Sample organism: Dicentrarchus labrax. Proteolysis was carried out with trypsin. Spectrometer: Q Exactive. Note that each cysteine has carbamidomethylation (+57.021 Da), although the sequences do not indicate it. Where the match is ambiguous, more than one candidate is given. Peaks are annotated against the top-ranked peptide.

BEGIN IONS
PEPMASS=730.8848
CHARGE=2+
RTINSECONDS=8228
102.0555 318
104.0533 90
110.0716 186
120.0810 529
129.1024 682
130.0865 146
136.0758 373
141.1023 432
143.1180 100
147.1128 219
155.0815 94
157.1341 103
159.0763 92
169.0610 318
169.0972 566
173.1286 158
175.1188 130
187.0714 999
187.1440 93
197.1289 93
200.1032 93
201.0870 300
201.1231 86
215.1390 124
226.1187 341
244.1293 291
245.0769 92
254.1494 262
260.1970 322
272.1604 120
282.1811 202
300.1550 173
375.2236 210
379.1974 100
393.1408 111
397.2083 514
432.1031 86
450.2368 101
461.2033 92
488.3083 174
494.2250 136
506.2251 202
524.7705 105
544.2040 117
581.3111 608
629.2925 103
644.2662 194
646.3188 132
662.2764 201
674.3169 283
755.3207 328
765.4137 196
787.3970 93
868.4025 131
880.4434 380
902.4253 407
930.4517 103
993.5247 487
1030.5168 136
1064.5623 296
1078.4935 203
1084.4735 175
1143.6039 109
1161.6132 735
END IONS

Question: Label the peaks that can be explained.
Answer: y2 +KL at 260.1970; y3 +D at 375.2236; y4 +L at 488.3083; y6 +NY at 765.4137; y7 +D at 880.4434; y8 +L at 993.5247; y9 +A at 1064.5623; y10 +P at 1161.6132; y10(2+) at 581.3111; b2 +EG at 187.0714; b3 +I at 300.1550; b4 +P at 397.2083; y10-H2O at 1143.6039; b2-H2O at 169.0610; b4-H2O at 379.1974; b5-H2O at 450.2368; a1 at 102.0555; a2 at 159.0763; a3 at 272.1604; int. PA-CO at 141.1023; int. PA at 169.0972; int. DK at 244.1293; int. IPA at 282.1811; int. DNY at 393.1408; int. LDNY at 506.2251; int. PALDNY at 674.3169; imm(Y) at 136.0758

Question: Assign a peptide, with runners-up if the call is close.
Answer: EGIPALDNYLDKL, firm, 99%

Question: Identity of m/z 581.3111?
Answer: The peak at m/z 581.3111 belongs to y10(2+), i.e. the last 10 residues (PALDNYLDKL), charge 2+.

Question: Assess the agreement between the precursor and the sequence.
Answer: Error in ppm: -0.6 (calculated m/z 730.8852).

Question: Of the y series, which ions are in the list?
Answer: y2, y3, y4, y6, y7, y8, y9 and y10.